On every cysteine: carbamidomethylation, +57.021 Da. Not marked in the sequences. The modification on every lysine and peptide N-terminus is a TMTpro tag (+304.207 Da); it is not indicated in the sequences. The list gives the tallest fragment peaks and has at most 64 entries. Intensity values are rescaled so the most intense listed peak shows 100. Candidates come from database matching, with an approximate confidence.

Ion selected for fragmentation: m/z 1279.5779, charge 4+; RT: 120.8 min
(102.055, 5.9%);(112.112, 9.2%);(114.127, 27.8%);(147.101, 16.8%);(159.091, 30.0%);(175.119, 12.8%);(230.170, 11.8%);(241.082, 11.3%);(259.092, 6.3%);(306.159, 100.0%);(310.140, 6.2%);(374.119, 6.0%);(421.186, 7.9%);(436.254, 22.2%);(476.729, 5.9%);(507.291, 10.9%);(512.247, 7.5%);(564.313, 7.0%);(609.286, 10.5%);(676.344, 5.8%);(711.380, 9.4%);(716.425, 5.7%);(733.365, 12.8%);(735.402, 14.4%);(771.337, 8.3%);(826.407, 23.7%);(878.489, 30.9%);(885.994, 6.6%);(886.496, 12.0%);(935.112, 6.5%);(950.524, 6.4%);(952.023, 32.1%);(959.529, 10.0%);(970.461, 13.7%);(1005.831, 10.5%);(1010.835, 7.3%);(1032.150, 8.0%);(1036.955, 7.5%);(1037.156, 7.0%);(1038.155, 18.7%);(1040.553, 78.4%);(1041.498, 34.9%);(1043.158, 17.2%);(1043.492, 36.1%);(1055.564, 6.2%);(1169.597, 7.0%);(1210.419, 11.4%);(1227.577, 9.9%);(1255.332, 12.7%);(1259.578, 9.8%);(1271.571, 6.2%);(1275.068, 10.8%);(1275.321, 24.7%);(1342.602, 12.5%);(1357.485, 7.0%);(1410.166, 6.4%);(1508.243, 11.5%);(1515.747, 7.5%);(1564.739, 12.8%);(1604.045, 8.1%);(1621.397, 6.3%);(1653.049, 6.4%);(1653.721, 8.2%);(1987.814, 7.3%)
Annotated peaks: {"175.119": "y1 +R", "306.159": "y2 +M", "421.186": "y3 +D", "676.344": "y6 +GVV", "733.365": "y7 +G", "1040.553": "y10 +PPL", "1169.597": "y11 +E", "878.489": "y14 2+ +PGK", "952.023": "y15 2+ +F", "1410.166": "y21 2+", "1564.739": "y24 2+ +PPD", "1043.492": "y24 3+", "436.254": "b1 +M", "507.291": "b2 +A", "564.313": "b3 +G", "711.380": "b4 +F", "826.407": "b5 +D", "970.461": "b7 +GS", "1041.498": "b8 +A", "1227.577": "b9 +W", "1342.602": "b10 +D", "1987.814": "b15", "1604.045": "b37 3+", "1275.068": "precursor-H2O 4+", "1275.321": "precursor-NH3 4+", "241.082": "int. EE-H2O", "259.092": "int. EE", "310.140": "int. PPD", "374.119": "int. DEE", "716.425": "int. PGKE", "102.055": "imm(E)", "159.091": "imm(W)"}
Candidates, best first:
1. MAGFDGSAWDEEEEEPPDH(ox)QY(ph)YNDFPGKEPPLGGVVDMR - 0.80
2. MAGFDGSAWDEEEEEP(ox)PDHQY(ph)YNDFPGKEPPLGGVVDMR - 0.05
3. MAGFDGSAWDEEEEEPP(ox)DHQY(ph)YNDFPGKEPPLGGVVDMR - 0.05
The peaks do not settle the modification site.
Protein match: SHC-transforming protein 1 (SHC1, P29353) | Position in protein: 329-367 | Taxon: Homo sapiens | Measured neutral mass: 5114.282 Da

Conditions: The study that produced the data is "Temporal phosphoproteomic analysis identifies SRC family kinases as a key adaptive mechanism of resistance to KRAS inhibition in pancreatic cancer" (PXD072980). The sample comes from Homo sapiens. The sample: strain: Panc 04.03; material: pancreatic cancer cells. Peptides were produced with trypsin as the protease. MS instrument: Orbitrap Exploris 480 | fragmentation: HCD.